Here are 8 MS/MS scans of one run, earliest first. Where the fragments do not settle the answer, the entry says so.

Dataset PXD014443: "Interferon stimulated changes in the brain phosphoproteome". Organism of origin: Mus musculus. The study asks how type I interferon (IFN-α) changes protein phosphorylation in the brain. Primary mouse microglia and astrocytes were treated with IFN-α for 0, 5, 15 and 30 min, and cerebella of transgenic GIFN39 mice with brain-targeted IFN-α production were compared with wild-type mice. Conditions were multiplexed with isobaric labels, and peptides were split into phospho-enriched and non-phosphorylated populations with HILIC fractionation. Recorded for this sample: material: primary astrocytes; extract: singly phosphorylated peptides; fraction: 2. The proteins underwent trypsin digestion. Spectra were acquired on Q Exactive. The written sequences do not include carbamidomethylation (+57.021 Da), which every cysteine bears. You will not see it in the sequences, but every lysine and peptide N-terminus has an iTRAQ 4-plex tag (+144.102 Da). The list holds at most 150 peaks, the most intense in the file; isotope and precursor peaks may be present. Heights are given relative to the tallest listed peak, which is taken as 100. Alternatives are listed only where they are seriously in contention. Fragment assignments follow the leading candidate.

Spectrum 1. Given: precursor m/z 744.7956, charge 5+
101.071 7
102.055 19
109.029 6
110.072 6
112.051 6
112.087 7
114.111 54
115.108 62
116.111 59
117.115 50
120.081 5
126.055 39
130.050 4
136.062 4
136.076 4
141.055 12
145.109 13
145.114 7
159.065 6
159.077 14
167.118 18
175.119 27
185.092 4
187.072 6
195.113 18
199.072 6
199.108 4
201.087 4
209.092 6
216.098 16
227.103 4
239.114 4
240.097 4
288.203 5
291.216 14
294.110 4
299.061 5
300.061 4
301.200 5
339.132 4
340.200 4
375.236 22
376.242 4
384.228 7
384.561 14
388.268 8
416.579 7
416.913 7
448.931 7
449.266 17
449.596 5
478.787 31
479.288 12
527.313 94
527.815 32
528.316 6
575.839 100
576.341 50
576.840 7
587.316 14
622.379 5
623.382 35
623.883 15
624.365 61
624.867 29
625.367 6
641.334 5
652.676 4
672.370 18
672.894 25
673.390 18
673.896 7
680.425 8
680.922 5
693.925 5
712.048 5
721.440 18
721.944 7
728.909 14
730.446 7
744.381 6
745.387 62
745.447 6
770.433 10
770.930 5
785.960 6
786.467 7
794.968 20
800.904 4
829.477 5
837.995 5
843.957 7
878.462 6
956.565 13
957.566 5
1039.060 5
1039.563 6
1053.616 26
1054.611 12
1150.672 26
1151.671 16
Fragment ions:
575.839	y9^2
527.313	y8^2
115.108	tag reporter
624.365	y10^2
116.111	tag reporter
114.111	tag reporter
576.341	y9^2 13C
117.115	tag reporter
623.382	b8-H3PO4^2
527.815	y8^2 13C
478.787	y7^2
624.867	y10^2 13C
175.119	y1
1053.616	y8
1150.672	y9
672.894	y11^2
375.236	y3
794.968	b11-H3PO4^2
102.055	imm. E
195.113	internal PP
672.370	b8^2
167.118	internal PP-CO
673.390	y11^2 13C
449.266	y11^3 13C
1151.671	y9 13C
216.098	internal SQ
623.883	b8-H3PO4^2 13C
159.077	internal SA
384.561	y9^3 13C
728.909	b9^2
587.316	y5
956.565	y7
145.109	cleaved tag
1054.611	y8 13C
479.288	y7^2 13C
770.433	b10-H2O^2
576.840	y9^2 13C2
448.931	y11^3
101.071	imm. Q
843.957	b11^2
416.579	y10^3
384.228	y9^3
112.087	imm. R-NH3
673.896	y11^2 13C2
730.446	b10-H3PO4^2
416.913	y10^3 13C
528.316	y8^2 13C2
625.367	y10^2 13C2
1039.563	b16-H3PO4^2 13C
187.072	internal AD
878.462	b12-H2O^2
209.092	internal EP-H2O
957.566	y7 13C
1039.060	b16-H3PO4^2
770.930	b10-H2O^2 13C
227.103	internal EP
201.087	internal AE
199.108	internal EP-CO
376.242	y3 13C
Proposed peptide: TKSKGS(ph)LEITESQSADAEPPPPPKPDLSR as its M+1 isotope (tentative, 45%); TKS(ph)KGSLEITESQSADAEPPPPPKPDLSR as its M+1 isotope (doubtful, 25%); T(ph)KSKGSLEITESQSADAEPPPPPKPDLSR as its M+1 isotope (doubtful, 20%)
These differ only in where the modification sits.
Precursor neutral mass: 3718.942 Da (M+1 peak)

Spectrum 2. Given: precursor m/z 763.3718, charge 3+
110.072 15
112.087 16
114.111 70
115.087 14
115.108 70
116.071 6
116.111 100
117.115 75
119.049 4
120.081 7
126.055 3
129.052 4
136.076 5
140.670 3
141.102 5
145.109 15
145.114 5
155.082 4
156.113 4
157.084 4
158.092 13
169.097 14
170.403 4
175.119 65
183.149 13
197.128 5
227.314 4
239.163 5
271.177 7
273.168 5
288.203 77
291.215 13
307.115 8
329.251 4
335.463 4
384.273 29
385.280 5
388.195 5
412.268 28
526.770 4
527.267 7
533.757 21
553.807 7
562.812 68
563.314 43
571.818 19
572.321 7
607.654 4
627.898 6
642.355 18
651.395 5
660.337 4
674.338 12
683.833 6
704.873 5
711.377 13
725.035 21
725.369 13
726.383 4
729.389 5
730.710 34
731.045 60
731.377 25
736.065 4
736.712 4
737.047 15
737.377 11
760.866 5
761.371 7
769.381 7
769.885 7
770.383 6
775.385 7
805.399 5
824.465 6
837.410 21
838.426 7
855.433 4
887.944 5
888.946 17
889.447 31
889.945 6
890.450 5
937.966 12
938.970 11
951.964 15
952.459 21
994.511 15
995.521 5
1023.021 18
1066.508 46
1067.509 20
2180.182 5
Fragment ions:
116.111	tag reporter
288.203	y2
117.115	tag reporter
114.111	tag reporter
115.108	tag reporter
562.812	y11-H2O^2
175.119	y1
731.045	precursor-H3PO4^3 13C
563.314	y11-H2O^2 13C
730.710	precursor-H3PO4^3
731.377	precursor-H3PO4^3 13C2
571.818	y11^2
642.355	y6
112.087	imm. R-NH3
145.109	cleaved tag
711.377	y7-H2O
158.092	y1-NH3
674.338	b4-NH3
120.081	imm. F
572.321	y11^2 13C
271.177	y2-NH3
527.267	b3-NH3
824.465	y8-H2O
388.195	b2
729.389	y7
273.168	b1
136.076	imm. Y
Proposed peptide: QDRFY(ph)PN(deam)SGRLSGPAELR (doubtful, 35%); QDRFY(ph)PNSGRLSGPAELR as its M+1 isotope (doubtful, 25%); QDRFYPNSGRLS(ph)GPAELR as its M+1 isotope (doubtful, 15%); QDRFYPNS(ph)GRLSGPAELR as its M+1 isotope (doubtful, 15%)
Precursor neutral mass: 2287.094 Da

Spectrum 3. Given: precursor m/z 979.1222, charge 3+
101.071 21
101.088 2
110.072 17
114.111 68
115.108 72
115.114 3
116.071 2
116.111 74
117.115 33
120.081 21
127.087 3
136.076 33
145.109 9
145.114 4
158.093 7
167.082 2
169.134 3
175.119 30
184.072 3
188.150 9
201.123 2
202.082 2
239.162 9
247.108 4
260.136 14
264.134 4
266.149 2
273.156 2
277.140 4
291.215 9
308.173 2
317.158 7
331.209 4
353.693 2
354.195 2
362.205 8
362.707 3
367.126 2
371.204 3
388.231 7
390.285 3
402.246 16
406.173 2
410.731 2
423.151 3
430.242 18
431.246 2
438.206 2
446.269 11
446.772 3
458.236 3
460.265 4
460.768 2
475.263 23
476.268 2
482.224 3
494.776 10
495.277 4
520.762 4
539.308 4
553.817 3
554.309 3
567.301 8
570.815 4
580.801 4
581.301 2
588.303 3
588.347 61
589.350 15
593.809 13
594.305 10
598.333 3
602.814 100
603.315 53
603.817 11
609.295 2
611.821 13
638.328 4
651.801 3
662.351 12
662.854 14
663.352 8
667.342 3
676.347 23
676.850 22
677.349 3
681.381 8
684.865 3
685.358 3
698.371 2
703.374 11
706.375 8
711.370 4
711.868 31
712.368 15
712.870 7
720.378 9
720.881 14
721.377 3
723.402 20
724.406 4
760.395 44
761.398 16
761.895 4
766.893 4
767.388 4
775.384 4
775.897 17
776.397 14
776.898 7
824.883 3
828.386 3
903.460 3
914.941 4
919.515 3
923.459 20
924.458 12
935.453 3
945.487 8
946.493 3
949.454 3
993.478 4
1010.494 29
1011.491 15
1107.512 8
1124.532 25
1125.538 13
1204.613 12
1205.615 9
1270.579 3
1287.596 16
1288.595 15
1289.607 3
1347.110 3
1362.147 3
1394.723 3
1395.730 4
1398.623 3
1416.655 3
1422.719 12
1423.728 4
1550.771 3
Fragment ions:
602.814	b10-H2O^2
116.111	tag reporter
115.108	tag reporter
114.111	tag reporter
588.347	y6
603.315	b10-H2O^2 13C
760.395	y8
117.115	tag reporter
136.076	imm. Y
711.868	b12-H2O^2
175.119	y1
1010.494	y10
1124.532	y11
475.263	y5
676.347	b11-H2O^2
676.850	b11-H2O^2 13C
120.081	imm. F
101.071	imm. Q
723.402	b5
923.459	y9
430.242	b3
110.072	imm. H
775.897	b13-H2O^2
402.246	a3
761.398	y8 13C
589.350	y6 13C
1011.491	y10 13C
712.368	b12-H2O^2 13C
260.136	b1
776.397	b13-H2O^2 13C
611.821	b10^2
1125.538	y11 13C
1204.613	b10-H2O
1422.719	b12-H2O
924.458	y9 13C
603.817	b10-H2O^2 13C2
703.374	y7
494.776	b8-H2O^2
145.109	cleaved tag
1205.615	b10-H2O 13C
362.205	b5^2
567.301	b4
706.375	b5-NH3
1107.512	y11-NH3
317.158	b2
712.870	b12-H2O^2 13C2
158.093	y1-NH3
776.898	b13-H2O^2 13C2
388.231	y4
724.406	b5 13C
1423.728	b12-H2O 13C
331.209	y3
460.265	b7^2
495.277	b8-H2O^2 13C
539.308	a4
115.114	tag reporter
458.236	y5-NH3
677.349	b11-H2O^2 13C2
554.309	b9^2
184.072	internal NS-H2O
362.707	b5^2 13C
423.151	internal SYGD
371.204	y4-NH3
685.358	b11^2
476.268	y5 13C
460.768	b7^2 13C
308.173	internal GLH
431.246	b3 13C
201.123	internal IS
353.693	b5-NH3^2
202.082	internal NS
410.731	b6^2
Proposed peptide: N(deam)GLHRPVSTDFAQY(ph)NSYGDISGGVR (fairly confident, 90%)
Explained intensity: 78%; Bond coverage: 20 of 24; Precursor neutral mass: 2934.345 Da; Stretches of unproven order: S8-T9, A12-Y14, G23-V24

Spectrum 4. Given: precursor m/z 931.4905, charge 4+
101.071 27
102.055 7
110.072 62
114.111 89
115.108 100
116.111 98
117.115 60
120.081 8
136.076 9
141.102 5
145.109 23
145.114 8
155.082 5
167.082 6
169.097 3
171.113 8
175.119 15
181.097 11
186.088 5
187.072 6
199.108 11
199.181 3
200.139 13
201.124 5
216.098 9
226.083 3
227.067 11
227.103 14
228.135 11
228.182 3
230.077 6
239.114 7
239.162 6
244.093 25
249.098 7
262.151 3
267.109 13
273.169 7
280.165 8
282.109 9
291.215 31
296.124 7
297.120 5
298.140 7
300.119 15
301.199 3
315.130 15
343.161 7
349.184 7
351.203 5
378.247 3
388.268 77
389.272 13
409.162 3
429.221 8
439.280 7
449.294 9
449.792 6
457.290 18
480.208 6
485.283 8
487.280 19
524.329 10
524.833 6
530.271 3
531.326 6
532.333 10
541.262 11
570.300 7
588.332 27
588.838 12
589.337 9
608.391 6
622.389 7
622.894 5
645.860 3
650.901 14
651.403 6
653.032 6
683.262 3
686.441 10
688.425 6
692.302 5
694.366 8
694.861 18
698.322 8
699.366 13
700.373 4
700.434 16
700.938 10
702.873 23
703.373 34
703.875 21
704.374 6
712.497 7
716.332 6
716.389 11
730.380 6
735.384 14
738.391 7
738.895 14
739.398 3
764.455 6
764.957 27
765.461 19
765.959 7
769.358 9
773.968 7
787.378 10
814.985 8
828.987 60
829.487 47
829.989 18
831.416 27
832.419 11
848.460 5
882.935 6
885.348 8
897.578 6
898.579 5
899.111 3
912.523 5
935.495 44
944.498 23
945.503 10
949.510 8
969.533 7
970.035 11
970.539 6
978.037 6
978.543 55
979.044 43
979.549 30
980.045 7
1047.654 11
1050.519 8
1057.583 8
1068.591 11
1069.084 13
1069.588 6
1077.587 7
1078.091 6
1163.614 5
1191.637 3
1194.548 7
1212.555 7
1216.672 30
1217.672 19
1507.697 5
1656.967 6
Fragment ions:
115.108	tag reporter
116.111	tag reporter
114.111	tag reporter
388.268	y2
117.115	tag reporter
828.987	b12^2
978.543	b15^2
829.487	b12^2 13C
979.044	b15^2 13C
291.215	y1
979.549	b15^2 13C2
764.957	b11^2
101.071	imm. Q
588.332	y4-H3PO4
831.416	y6-H3PO4
145.109	cleaved tag
944.498	y7-H3PO4
765.461	b11^2 13C
829.989	b12^2 13C2
457.290	y3-H3PO4
700.434	b10^2
300.119	internal PSD
315.130	internal QDA
650.901	b9^2
389.272	y2 13C
1069.084	b17-H2O^2 13C
832.419	y6-H3PO4 13C
970.035	b15-NH3^2
541.262	internal PTVQD
716.389	y5-H3PO4
1047.654	b6
1068.591	b17-H2O^2
524.329	b6^2
945.503	y7-H3PO4 13C
700.938	b10^2 13C
532.333	b2
282.109	internal PSD-H2O
589.337	y4-H3PO4 13C
1057.583	y8-H3PO4
343.161	internal VQD
765.959	b11^2 13C2
102.055	imm. E
622.389	b8^2
969.533	b15-H2O^2
980.045	b15^2 13C3
1077.587	b17^2
1078.091	b17^2 13C
1069.588	b17-H2O^2 13C2
970.539	b15-NH3^2 13C
688.425	b4
1656.967	b12
524.833	b6^2 13C
651.403	b9^2 13C
912.523	b14-NH3^2
622.894	b8^2 13C
Proposed peptide: KDGVSKPVGVEQPSDPTVQDALLDQMS(ph)PK as its M+1 isotope (fairly confident, 95%)
Explained intensity: 58%; Bond coverage: 12 of 28; Precursor neutral mass: 3721.933 Da (M+1 peak); Stretches of unproven order: K1-D2, G3-V4, S5-K6, P7-V8, P13-D15, P16-T17, V18-S27

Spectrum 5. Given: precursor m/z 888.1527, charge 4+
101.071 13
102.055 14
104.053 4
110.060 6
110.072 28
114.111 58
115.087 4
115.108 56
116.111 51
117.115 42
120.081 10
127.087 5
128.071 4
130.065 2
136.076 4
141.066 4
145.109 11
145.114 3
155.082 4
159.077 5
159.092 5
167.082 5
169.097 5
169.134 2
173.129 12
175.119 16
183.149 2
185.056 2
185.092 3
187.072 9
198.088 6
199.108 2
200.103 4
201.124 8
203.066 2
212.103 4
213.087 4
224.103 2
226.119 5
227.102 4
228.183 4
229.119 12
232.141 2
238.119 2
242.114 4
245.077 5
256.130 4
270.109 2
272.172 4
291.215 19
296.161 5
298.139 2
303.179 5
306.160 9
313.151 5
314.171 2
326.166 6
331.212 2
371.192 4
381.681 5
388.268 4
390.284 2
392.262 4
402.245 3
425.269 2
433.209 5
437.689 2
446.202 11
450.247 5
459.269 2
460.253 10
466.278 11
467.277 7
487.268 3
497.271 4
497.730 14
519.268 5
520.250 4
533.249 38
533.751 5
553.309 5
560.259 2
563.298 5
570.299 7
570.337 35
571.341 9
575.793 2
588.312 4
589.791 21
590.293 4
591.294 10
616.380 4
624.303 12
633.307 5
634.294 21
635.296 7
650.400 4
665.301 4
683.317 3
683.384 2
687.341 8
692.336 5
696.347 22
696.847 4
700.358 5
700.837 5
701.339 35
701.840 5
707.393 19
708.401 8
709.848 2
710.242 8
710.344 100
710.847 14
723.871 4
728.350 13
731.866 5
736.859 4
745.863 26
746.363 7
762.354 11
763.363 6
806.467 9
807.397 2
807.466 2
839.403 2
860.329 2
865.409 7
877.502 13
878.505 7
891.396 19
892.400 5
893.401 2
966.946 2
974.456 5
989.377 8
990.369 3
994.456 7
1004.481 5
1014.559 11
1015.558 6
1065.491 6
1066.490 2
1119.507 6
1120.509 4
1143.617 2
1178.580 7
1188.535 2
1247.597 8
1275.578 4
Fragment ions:
114.111	tag reporter
115.108	tag reporter
116.111	tag reporter
117.115	tag reporter
570.337	y5
110.072	imm. H
634.294	b5-H3PO4
707.393	y6
891.396	b7-H3PO4
175.119	y1
102.055	imm. E
877.502	y8
101.071	imm. Q
762.354	b6-H3PO4
145.109	cleaved tag
1014.559	y9
120.081	imm. F
571.341	y5 13C
806.467	y7
708.401	y6 13C
989.377	b7
635.296	b5-H3PO4 13C
878.505	y8 13C
1015.558	y9 13C
1119.507	b9-H3PO4
763.363	b6-H3PO4 13C
450.247	b3
892.400	b7-H3PO4 13C
303.179	b2
563.298	y10-NH3^2
519.268	b4-H3PO4
553.309	y5-NH3
1004.481	b8-H3PO4
1120.509	b9-H3PO4 13C
371.192	internal QEL
402.245	y3
807.466	y7 13C
860.329	b6
893.401	b7-H3PO4 13C2
Proposed peptide: GTFS(ph)DQELDAQSLDDEDDSLQHAVHPALNR as its M+2 isotope (fairly confident, 95%)
Explained intensity: 41%; Bond coverage: 11 of 29; Precursor neutral mass: 3548.582 Da (M+2 peak); Stretches of unproven order: G1-T2, S4-Q6, L8-Q21, P26-A27, L28-N29

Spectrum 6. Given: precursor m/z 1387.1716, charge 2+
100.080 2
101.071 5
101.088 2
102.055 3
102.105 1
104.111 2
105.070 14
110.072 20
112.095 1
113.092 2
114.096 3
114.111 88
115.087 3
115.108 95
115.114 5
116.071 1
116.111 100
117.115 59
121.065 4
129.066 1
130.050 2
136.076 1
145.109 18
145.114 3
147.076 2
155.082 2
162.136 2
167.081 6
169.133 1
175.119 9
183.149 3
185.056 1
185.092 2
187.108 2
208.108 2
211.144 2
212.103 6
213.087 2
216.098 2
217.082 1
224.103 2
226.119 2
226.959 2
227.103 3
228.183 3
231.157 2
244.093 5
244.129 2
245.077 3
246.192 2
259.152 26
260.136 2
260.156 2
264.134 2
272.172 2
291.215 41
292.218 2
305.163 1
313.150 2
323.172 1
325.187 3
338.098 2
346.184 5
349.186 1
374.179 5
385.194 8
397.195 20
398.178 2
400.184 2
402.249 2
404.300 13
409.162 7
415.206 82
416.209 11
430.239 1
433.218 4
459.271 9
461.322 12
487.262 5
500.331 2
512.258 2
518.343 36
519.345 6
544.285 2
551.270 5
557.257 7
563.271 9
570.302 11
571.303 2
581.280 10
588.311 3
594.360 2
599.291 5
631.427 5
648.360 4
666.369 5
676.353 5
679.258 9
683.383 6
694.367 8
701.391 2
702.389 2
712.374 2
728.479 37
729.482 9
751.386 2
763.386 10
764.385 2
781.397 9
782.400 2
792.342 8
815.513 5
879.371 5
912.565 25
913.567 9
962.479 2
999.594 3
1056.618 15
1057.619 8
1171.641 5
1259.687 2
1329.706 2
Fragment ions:
116.111	tag reporter
115.108	tag reporter
114.111	tag reporter
415.206	b3-H3PO4
117.115	tag reporter
291.215	y1
728.479	y6
518.343	y4
259.152	b1
912.565	y8
145.109	cleaved tag
1056.618	y10
404.300	y2
461.322	y3
416.209	b3-H3PO4 13C
913.567	y8 13C
679.258	b5-H2O
729.482	y6 13C
792.342	b6-H2O
1057.619	y10 13C
519.345	y4 13C
167.081	internal PS-H2O
212.103	internal PN
815.513	y7
631.427	y5
115.114	tag reporter
1171.641	y11
346.184	b2
879.371	b7-H2O
599.291	b5-H3PO4
325.187	internal PLGG
183.149	internal PL-CO
999.594	y9
1329.706	y13
211.144	internal PL
313.150	internal PNT
292.218	y1 13C
512.258	b4-H3PO4
216.098	internal NT
712.374	b6-H3PO4
185.092	internal PS
231.157	a1
260.156	b1 13C
400.184	internal SPNT
500.331	y4-H2O
Proposed peptide: NSS(ph)PSISPNTSFASDGSPSPLGGIK as its M+1 isotope (fairly confident, 85%); NSSPS(ph)ISPNTSFASDGSPSPLGGIK as its M+1 isotope (doubtful, 10%)
These differ only in where the modification sits.
Explained intensity: 72%; Bond coverage: 14 of 24; Precursor neutral mass: 2772.329 Da (M+1 peak); Stretches of unproven order: S3-F12, A13-S14

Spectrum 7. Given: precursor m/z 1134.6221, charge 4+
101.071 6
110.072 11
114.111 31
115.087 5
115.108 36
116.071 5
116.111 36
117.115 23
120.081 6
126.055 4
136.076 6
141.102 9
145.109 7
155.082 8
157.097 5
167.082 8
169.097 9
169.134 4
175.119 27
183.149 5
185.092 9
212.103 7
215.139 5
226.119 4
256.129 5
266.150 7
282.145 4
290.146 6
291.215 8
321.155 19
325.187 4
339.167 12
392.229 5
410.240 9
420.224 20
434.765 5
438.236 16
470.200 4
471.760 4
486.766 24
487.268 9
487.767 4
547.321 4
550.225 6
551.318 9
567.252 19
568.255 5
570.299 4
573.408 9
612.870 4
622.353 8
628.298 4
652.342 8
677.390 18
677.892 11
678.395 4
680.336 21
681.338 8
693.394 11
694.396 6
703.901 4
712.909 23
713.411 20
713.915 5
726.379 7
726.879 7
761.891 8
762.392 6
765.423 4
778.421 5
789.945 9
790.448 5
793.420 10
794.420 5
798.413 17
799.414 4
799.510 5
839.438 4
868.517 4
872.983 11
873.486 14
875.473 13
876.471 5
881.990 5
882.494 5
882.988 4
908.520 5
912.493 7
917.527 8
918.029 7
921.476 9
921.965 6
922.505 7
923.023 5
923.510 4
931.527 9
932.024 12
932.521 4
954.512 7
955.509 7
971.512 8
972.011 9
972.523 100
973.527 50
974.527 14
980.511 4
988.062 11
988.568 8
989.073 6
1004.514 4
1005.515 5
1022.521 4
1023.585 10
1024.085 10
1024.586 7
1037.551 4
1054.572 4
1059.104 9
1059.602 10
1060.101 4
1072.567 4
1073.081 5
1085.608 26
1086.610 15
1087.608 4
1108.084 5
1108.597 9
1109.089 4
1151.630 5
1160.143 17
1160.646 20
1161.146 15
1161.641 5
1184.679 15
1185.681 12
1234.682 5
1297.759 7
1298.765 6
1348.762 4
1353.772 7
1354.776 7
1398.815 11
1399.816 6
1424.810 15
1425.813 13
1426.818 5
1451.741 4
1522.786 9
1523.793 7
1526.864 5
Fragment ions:
972.523	y7
973.527	y7 13C
116.111	tag reporter
115.108	tag reporter
114.111	tag reporter
175.119	y1
1085.608	y8
486.766	y7^2
117.115	tag reporter
712.909	b11-H3PO4^2
1160.646	y21^2 13C
713.411	b11-H3PO4^2 13C
677.390	b10-H3PO4^2
1160.143	y21^2
798.413	internal PPSKED
438.236	y6^2
1086.610	y8 13C
1161.146	y21^2 13C2
1184.679	y9
1424.810	b11-H3PO4
974.527	y7 13C2
875.473	y6
1425.813	b11-H3PO4 13C
932.024	b16-H3PO4^2 13C
339.167	internal PGPS
1185.681	y9 13C
988.062	b17-H3PO4^2
1398.815	y11
677.892	b10-H3PO4^2 13C
1023.585	b18-H3PO4^2
1024.085	b18-H3PO4^2 13C
1059.602	b19-H3PO4^2 13C
185.092	internal PS
487.268	y7^2 13C
972.011	b16-H2O^2 13C
551.318	internal PGPSVI
573.408	b2
169.097	internal AP
789.945	b13-H3PO4^2
1522.786	b11
141.102	internal AP-CO
1059.104	b19-H3PO4^2
931.527	b16-H3PO4^2
761.891	b11^2
988.568	b17-H3PO4^2 13C
971.512	b16-H2O^2
167.082	internal PS-H2O
155.082	internal PG
726.379	b10^2
1297.759	y10
145.109	cleaved tag
955.509	y7-H2O 13C
1353.772	b10-H3PO4
726.879	b10^2 13C
1523.793	b11 13C
1024.586	b18-H3PO4^2 13C2
266.150	internal APP
1354.776	b10-H3PO4 13C
954.512	y7-H2O
290.146	y2
1298.765	y10 13C
762.392	b11^2 13C
989.073	b17-H3PO4^2 13C2
101.071	imm. Q
1399.816	y11 13C
921.965	b15-H2O^2
778.421	y5
876.471	y6 13C
1526.864	y12
790.448	b13-H3PO4^2 13C
215.139	internal TL
157.097	internal VG
1426.818	b11-H3PO4 13C2
434.765	b5-H3PO4^2
799.510	b4
882.494	b15-H3PO4^2 13C
881.990	b15-H3PO4^2
713.915	b11-H3PO4^2 13C2
1108.084	b19^2
1161.641	y21^2 13C3
1151.630	y21-NH3^2
932.521	b16-H3PO4^2 13C2
612.870	b9-H3PO4^2
868.517	b5-H3PO4
487.767	y7^2 13C2
547.321	y13^3
1451.741	b10
799.414	internal PPSKED 13C
1072.567	b18^2
1060.101	b19-H3PO4^2 13C2
1054.572	y19-NH3^2
678.395	b10-H3PO4^2 13C2
1087.608	y8 13C2
226.119	internal APG
282.145	internal PPS
470.200	internal PSGGGN
882.988	b15-H3PO4^2 13C2
980.511	b16^2
Proposed peptide: KRPES(ph)VGSLEAPGPSVIAAPPSGGGNLLQTLVLPPSKEDR as its M+2 isotope (fairly confident, 95%)
Explained intensity: 74%; Bond coverage: 18 of 39; Precursor neutral mass: 4534.459 Da (M+2 peak); Stretches of unproven order: K1-R2, P3-E4, S5-E10, P12-V16, I17-A18, P20-L27, S36-E38

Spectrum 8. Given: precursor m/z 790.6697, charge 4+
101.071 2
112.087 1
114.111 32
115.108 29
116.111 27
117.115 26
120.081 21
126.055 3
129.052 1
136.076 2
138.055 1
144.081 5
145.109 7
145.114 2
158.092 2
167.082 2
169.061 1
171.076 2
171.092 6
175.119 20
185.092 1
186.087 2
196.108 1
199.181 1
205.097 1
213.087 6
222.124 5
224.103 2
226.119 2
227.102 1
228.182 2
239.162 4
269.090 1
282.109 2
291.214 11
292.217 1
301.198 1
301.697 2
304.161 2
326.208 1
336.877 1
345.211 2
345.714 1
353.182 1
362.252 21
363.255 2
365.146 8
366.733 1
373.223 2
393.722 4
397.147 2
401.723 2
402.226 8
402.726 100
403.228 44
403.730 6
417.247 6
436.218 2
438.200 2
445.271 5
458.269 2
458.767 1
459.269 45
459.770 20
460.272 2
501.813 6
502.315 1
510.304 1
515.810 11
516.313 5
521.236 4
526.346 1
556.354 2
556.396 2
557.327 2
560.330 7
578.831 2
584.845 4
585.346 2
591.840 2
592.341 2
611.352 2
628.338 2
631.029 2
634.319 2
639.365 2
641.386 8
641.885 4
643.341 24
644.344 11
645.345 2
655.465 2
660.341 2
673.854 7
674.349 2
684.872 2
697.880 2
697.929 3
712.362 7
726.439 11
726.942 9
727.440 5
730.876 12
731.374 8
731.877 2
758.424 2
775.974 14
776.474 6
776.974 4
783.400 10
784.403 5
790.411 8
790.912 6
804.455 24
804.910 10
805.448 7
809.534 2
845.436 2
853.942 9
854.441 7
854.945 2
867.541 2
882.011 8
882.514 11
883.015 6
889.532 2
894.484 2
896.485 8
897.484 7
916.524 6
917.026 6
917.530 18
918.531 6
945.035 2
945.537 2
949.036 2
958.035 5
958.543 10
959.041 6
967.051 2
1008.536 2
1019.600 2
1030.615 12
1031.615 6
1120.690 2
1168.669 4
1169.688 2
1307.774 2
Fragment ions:
402.726	b5^2
459.269	b6^2
403.228	b5^2 13C
114.111	tag reporter
115.108	tag reporter
116.111	tag reporter
117.115	tag reporter
643.341	y5
459.770	b6^2 13C
175.119	y1
917.530	b6
775.974	y13-H3PO4^2
1030.615	b7
644.344	y5 13C
515.810	b7^2
882.514	y15-H3PO4^2 13C
726.439	y12-H3PO4^2
783.400	y7-H3PO4
726.942	y12-H3PO4^2 13C
641.386	y10-H3PO4^2
896.485	y8-H3PO4
882.011	y15-H3PO4^2
712.362	y6-H3PO4
145.109	cleaved tag
897.484	y8-H3PO4 13C
417.247	y3
1031.615	b7 13C
776.474	y13-H3PO4^2 13C
918.531	b6 13C
403.730	b5^2 13C2
883.015	y15-H3PO4^2 13C2
213.087	internal PD
516.313	b7^2 13C
784.403	y7-H3PO4 13C
727.440	y12-H3PO4^2 13C2
393.722	b5-H2O^2
641.885	y10-H3PO4^2 13C
584.845	y9-H3PO4^2
776.974	y13-H3PO4^2 13C2
697.929	y11-H3PO4^2
556.396	internal GLLK
304.161	y2
460.272	b6^2 13C2
889.532	a6
645.345	y5 13C2
585.346	y9-H3PO4^2 13C
345.211	b4^2
557.327	b8-H2O^2
158.092	y1-NH3
301.697	b3^2
227.102	internal PE
112.087	imm. R-NH3
345.714	b4^2 13C
185.092	internal PD-CO
Proposed peptide: AKNSDLLTS(ph)PDVGLLKLAS(ph)PELER as its M+1 isotope (leaning, 65%); AKNSDLLT(ph)SPDVGLLKLAS(ph)PELER as its M+1 isotope (doubtful, 30%)
These differ only in where the modification sits.
Precursor neutral mass: 3158.650 Da (M+1 peak)